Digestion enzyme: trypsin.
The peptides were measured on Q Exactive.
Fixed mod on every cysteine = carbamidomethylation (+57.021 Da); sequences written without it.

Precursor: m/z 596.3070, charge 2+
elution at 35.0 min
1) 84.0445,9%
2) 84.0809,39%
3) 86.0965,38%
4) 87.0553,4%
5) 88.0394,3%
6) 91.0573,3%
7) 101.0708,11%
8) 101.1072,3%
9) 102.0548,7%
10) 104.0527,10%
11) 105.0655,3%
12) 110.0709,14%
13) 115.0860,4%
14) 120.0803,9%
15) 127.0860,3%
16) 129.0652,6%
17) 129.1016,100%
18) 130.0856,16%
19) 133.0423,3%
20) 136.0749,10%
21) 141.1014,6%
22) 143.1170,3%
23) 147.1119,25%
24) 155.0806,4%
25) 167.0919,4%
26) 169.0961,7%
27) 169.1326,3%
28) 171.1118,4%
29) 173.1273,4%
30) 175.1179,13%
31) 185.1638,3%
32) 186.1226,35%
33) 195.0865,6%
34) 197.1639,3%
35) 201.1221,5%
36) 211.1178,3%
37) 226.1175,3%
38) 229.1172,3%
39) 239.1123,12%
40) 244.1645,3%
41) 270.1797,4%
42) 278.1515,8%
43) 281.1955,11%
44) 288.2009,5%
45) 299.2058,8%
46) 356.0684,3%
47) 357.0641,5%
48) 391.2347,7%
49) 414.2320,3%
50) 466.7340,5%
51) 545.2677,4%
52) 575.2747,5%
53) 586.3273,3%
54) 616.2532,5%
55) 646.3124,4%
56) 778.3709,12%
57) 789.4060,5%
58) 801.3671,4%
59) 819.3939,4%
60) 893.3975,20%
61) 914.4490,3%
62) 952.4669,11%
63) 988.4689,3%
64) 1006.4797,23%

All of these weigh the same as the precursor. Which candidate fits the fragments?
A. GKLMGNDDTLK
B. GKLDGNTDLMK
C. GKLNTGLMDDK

Option B: GKLDGNTDLMK. Matched ions (b and y): 5 for A, 11 for B and 5 for C.

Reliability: 99%
Annotated peaks: imm(K-NH3) (84.0809), imm(L/I) (86.0965), imm(N) (87.0553), imm(D) (88.0394), imm(K) (101.1072), imm(M) (104.0527), y1-H2O (129.1016), y1-NH3 (130.0856), y1 (147.1119), b2-NH3 (169.0961), b2 (186.1226), y2 (278.1515), b3-H2O (281.1955), b3 (299.2058), y3 (391.2347), b4 (414.2320), y7 (778.3709), b8 (801.3671), y8 (893.3975), b9 (914.4490), y9-H2O (988.4689), y9 (1006.4797)